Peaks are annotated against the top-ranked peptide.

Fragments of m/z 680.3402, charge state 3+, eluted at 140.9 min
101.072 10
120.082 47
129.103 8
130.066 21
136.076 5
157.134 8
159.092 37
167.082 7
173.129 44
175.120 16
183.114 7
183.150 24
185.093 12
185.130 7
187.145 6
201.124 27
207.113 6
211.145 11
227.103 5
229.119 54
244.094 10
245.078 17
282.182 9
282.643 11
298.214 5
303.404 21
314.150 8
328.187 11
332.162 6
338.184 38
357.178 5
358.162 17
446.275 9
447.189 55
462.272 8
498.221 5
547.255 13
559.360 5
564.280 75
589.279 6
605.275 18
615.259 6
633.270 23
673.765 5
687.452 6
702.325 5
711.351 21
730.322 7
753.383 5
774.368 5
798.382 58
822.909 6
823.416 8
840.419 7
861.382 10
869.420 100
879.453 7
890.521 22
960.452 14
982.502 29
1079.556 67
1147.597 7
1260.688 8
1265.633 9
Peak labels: 869.420 (y7), 564.280 (y4), 1079.556 (y9), 798.382 (y6), 447.189 (int. PSFD), 229.119 (b2), 120.082 (imm(F)), 338.184 (y2), 159.092 (imm(W)), 982.502 (y8), 201.124 (a2), 183.150 (int. PI-CO), 633.270 (int. PSFDW), 711.351 (y5), 175.120 (y1), 960.452 (b8), 547.255 (y4-NH3), 185.093 (int. PS), 282.643 (y4^2), 211.145 (int. PI), 328.187 (b3), 282.182 (int. PIA), 1265.633 (y10), 314.150 (int. PSF-H2O), 157.134 (int. IA-CO), 730.322 (int. PSFDWP), 185.130 (int. IA), 167.082 (int. PS-H2O), 332.162 (int. PSF), 136.076 (imm(Y)), 227.103 (int. PE), 774.368 (b7)
Putative peptide: LDVPSFDWPIASFPEYR
Confidence: 99%
Modified residues: none; Chemical formula: C98H135N21O27; Explained intensity: 71%; Bonds covered: 11 of 16; Precursor neutral mass: 2037.999 Da

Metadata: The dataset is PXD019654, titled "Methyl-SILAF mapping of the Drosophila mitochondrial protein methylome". The sample was taken from Drosophila melanogaster. The sample was digested using trypsin. The method of fragmentation was HCD.